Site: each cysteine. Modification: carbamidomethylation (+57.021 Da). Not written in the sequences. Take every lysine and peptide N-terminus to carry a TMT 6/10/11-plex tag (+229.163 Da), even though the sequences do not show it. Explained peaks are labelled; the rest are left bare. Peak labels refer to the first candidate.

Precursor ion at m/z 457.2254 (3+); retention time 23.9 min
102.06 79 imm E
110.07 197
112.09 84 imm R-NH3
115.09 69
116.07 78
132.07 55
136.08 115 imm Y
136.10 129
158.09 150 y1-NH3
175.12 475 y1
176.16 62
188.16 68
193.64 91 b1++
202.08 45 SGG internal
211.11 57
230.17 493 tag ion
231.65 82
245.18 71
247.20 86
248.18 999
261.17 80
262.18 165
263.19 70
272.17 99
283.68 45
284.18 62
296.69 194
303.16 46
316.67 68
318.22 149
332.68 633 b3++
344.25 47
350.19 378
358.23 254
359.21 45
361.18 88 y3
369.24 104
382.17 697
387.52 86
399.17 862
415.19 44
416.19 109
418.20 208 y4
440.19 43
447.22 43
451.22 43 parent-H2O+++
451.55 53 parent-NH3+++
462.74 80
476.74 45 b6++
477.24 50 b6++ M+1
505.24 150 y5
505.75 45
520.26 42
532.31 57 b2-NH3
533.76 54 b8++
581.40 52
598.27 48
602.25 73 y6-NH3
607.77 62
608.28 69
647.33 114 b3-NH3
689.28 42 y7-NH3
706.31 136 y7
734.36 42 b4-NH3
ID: RYDSNSGGER (99%)
Formula: C52[13C]4H89N18[15N]O21
Precursor mass error: -3.0 ppm
Backbone bonds with an ion: 7 of 9
Observed mass: 1368.654 Da

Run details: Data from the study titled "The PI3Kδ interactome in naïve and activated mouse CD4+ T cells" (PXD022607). The sample was taken from Mus musculus. Conditions of this sample: material: CD4+ T cell blasts; extract: streptavidin affinity purification; mixed: p110δ-AviTag vs control pull-down, unstimulated vs TCR-stimulated. Digestion enzyme: trypsin. Spectra were acquired by HCD fragmentation; the instrument was Q Exactive Plus.